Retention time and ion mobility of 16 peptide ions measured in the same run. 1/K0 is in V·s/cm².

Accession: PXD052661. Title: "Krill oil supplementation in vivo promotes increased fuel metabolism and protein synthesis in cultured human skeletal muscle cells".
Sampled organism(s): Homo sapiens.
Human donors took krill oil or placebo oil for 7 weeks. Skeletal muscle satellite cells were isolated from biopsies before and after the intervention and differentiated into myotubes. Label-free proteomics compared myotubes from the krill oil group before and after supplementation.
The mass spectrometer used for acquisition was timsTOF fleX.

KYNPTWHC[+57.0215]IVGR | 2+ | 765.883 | 16.1 min | 0.919
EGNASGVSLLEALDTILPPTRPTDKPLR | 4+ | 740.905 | 53.9 min | 0.873
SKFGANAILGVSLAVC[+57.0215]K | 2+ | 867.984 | 34.6 min | 1.012
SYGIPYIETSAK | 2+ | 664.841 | 29.3 min | 0.889
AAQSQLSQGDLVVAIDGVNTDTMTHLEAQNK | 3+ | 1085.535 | 40.8 min | 1.131
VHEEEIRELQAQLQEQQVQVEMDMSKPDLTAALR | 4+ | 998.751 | 46.0 min | 1.036
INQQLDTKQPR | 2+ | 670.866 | 8.3 min | 0.918
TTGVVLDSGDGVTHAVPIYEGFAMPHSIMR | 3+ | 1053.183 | 42.6 min | 1.155
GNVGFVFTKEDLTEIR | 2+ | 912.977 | 34.2 min | 1.070
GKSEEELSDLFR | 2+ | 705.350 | 26.6 min | 0.918
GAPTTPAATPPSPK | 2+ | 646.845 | 13.4 min | 0.873
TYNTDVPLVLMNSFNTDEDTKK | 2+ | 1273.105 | 42.1 min | 1.269
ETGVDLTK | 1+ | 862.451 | 11.4 min | 1.220
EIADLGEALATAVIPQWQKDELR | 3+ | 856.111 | 54.3 min | 0.937
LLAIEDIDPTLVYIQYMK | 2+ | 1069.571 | 57.8 min | 1.081
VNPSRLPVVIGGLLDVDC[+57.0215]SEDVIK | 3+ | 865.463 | 49.9 min | 0.925